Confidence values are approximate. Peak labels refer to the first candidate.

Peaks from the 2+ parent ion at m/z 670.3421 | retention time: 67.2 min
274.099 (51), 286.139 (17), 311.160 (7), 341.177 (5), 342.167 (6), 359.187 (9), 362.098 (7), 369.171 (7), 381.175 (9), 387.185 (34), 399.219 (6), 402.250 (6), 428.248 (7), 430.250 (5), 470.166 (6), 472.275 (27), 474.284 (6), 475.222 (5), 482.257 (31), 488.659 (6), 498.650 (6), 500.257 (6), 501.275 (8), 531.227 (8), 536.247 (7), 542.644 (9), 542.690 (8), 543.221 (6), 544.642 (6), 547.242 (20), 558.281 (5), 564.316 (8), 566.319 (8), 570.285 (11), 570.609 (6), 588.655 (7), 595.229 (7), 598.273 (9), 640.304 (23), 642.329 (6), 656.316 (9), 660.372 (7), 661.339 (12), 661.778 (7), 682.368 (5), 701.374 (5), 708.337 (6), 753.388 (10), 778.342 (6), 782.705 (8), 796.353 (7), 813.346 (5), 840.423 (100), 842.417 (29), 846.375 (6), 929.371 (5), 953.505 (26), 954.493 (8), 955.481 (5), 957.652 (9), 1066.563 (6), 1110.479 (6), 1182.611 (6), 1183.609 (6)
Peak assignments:
- y5+, 640.304
- y6+, 753.388
- y7+, 840.423
- y8+, 953.505
- b3+, 274.099
- b4+, 387.185
- b5+, 500.257
- y4-NH3+, 536.247
- b4-H2O+, 369.171
- b5-H2O+, 482.257
- b7-H2O+, 682.368
- a4+, 359.187
- a5+, 472.275
- precursor-H2O++, 661.339
- int. GDL, 286.139
- int. GDLL, 399.219
ID: TGDLLSLSQMFK
Certainty: fairly confident, 90%
Other possibilities: none close
PTMs: none | Formula: C59H98N14O19S | Theoretical neutral mass: 1338.6853 Da | Precursor error: -11.7 ppm | Intensity explained: 51% | Bond coverage: 5 of 11 | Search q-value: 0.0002 | Order taken from the database: T1-D3, S8-K12

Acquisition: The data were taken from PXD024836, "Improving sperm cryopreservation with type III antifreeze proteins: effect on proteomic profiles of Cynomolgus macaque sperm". Sample conditions: organism: Macaca fascicularis; material: sperm. Enzyme: trypsin. Source instrument: timsTOF Pro.